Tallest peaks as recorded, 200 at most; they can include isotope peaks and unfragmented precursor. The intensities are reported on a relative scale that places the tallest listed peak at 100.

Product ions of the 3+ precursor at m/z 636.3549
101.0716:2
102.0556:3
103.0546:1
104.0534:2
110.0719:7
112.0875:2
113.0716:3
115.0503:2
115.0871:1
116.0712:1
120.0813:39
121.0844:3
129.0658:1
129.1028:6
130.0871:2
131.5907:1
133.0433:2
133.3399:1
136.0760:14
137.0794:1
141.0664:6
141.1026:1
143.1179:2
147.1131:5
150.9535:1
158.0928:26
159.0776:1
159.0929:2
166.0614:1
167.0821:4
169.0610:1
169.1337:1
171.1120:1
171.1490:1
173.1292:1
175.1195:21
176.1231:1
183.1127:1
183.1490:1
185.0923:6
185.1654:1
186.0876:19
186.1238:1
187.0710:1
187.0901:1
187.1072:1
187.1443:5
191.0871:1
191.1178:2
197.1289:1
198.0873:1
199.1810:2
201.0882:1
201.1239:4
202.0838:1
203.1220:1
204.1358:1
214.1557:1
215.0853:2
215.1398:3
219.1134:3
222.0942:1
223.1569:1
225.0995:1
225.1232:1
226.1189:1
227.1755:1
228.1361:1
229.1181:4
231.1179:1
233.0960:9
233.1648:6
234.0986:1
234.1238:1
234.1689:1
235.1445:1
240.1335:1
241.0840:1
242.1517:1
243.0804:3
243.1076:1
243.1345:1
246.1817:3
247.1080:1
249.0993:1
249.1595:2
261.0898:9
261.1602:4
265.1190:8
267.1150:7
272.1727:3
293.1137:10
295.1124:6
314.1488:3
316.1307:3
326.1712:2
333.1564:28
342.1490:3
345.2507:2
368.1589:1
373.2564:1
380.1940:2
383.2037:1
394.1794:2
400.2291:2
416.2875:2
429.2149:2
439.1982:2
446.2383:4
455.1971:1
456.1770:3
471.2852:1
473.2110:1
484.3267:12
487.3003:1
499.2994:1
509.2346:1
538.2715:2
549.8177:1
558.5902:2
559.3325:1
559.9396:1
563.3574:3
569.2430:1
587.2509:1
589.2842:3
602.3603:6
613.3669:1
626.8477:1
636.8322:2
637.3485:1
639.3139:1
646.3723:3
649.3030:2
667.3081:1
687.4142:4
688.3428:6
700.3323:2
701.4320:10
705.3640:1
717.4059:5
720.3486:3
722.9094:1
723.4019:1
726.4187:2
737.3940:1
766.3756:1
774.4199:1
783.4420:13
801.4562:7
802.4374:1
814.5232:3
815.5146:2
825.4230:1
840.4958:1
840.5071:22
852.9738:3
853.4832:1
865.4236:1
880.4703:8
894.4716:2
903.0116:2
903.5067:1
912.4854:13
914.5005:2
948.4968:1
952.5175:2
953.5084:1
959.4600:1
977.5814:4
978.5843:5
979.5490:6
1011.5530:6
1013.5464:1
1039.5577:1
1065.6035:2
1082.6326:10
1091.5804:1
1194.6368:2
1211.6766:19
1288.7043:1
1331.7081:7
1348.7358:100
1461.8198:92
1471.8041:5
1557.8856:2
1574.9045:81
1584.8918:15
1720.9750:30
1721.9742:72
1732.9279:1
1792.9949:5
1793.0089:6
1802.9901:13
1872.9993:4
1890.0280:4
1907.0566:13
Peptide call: NAFLLHELEAREPLVR
Chance of being right: 99%
Alternative assignments: none in contention
Modified residues: none
Elemental formula: C86H139N25O24
Calculated monoisotopic mass: 1906.0425 Da
Backbone bonds with an ion: 11 of 15
Taxon: Trypanosoma brucei
Residues the ladder does not order: L8-E9, A10-R11, P13-V15
Fragment assignments: 1348.7358 [y11], 1461.8198 [y12], 1574.9045 [y13], 1721.9742 [y14], 120.0813 [imm. F], 333.1564 [b3], 158.0928 [a2], 840.5071 [y7], 175.1195 [y1], 1211.6766 [y10], 186.0876 [b2], 1907.0566 [parent], 484.3267 [y4], 1082.6326 [y9], 110.0719 [imm. H], 1331.7081 [y11-NH3], 1793.0089 [y15], 233.1648 [int FL-CO], 446.2383 [b4], 261.1602 [int FL], 102.0556 [imm. E], 215.1398 [int EL-CO], 852.9738 [y14-NH3++], 316.1307 [b3-NH3], 219.1134 [int AF], 121.0844 [imm. F M+1], 199.1810 [int LL-CO], 1557.8856 [y13-NH3], 952.5175 [y8-NH3], 191.1178 [int AF-CO], 429.2149 [b4-NH3], 1065.6035 [y9-NH3], 112.0875 [imm. R-NH3], 380.1940 [int LHE], 383.2037 [int REP], 1732.9279 [b15], 227.1755 [int LL], 613.3669 [y5], 169.0610 [b2-NH3], 187.0901 [b2 M+1], 509.2346 [int HELE], 825.4230 [b7], 234.1689 [int FL-CO M+1], 853.4832 [y14-NH3++ M+1], 176.1231 [y1 M+1], 243.1345 [int EL], 225.1232 [int EL-H2O], 201.0882 [int EA]

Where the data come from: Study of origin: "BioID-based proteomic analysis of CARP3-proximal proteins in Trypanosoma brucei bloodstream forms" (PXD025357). The analysed material came from Trypanosoma brucei. Recorded for this sample: material: cells; time: bloodstream form. Cleaved with trypsin. Data acquired on Q Exactive. The software merged each recognised isotope cluster into one peak at charge 1.